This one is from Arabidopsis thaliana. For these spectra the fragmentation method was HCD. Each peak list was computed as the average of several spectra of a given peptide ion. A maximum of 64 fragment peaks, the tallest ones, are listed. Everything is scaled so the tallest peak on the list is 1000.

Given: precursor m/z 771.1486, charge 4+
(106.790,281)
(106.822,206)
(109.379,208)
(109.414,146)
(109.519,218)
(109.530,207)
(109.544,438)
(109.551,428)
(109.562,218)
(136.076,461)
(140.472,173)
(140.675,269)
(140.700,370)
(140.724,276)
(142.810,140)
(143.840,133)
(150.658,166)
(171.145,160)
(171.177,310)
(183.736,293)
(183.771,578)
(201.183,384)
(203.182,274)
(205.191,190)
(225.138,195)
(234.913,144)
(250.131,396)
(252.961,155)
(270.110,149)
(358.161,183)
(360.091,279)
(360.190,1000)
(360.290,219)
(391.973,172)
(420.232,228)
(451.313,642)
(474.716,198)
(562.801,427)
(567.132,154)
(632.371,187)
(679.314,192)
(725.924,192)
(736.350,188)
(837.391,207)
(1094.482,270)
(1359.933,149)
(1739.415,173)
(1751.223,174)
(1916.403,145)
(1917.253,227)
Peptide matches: {"[+304.2054]-DSGDGTEQVLLDELTTFNDYIK[+304.2054]": "high, 90%"}
Modifications: an iTRAQ 8-plex tag on the N-terminus and an iTRAQ 8-plex tag on K22 | Chemical formula: C121[13C]14H213N31[15N]2O48 | Bonds covered: 6 of 21 | Protein: Glutathione S-transferase DHAR3, chloroplastic (DHAR3, Q8LE52) | Position in protein: 160-181 | Species: Arabidopsis thaliana
Matched peaks: 136.08 imm. Y, 420.23 b1, 451.31 y1, 679.31 b4, 736.35 b5, 837.39 b6, 1094.48 b8